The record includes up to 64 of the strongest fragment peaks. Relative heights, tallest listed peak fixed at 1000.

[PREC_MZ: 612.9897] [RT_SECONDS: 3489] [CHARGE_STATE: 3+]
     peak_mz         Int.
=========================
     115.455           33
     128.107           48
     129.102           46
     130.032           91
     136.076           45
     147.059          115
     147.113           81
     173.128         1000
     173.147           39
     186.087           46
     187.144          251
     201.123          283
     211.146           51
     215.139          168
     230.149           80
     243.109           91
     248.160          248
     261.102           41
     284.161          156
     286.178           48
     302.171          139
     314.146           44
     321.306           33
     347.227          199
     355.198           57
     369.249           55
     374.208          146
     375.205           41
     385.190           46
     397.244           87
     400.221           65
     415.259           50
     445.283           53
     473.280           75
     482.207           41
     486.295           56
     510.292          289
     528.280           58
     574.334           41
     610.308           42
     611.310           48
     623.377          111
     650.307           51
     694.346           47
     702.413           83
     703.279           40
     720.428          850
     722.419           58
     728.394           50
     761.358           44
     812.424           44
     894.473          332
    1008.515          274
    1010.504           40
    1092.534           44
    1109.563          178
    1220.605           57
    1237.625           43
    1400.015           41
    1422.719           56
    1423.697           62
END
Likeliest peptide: SITIANQTNC(pam)PLYVTK
How sure: 90%
Modified residues: propionamide on C10
Molecular formula: C80H133N21O26S
Monoisotopic mass: 1835.9451 Da
Intensity explained: 81%
Cleavages seen: 14 of 15
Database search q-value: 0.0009
Neutral mass: 1835.947 Da
Fragment annotation:
129.10	y1-H2O+
136.08	Y immonium
147.11	y1+
173.13	a2+
186.09	internal-AN
187.14	internal-IT-CO
201.12	b2+
211.15	internal-PL
215.14	internal-IT
230.15	y2-H2O+
243.11	internal-NQ
248.16	y2+
284.16	b3-H2O+
286.18	internal-TIA
302.17	b3+
314.15	internal-ANQ
347.23	y3+
374.21	internal-PLY
385.19	internal-C(pam)PL
397.24	b4-H2O+
400.22	internal-TIAN
415.26	b4+
486.30	b5+
510.29	y4+
610.31	y10-H2O++
623.38	y5+
702.41	y6-H2O+
720.43	y6+
728.39	b7+
894.47	y7+
1008.52	y8+
1092.53	y9-NH3+
1109.56	y9+
1220.61	y10-NH3+
1237.63	y10+

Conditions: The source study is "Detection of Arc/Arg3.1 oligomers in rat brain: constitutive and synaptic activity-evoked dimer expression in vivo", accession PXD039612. Sample source (organism): Rattus norvegicus. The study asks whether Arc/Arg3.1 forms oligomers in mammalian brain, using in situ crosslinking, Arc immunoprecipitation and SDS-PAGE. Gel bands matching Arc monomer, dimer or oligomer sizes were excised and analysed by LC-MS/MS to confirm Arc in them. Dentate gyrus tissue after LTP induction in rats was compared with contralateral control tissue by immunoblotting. Digestion: trypsin. The spectra come from Orbitrap Exploris 480, and fragmentation was by HCD.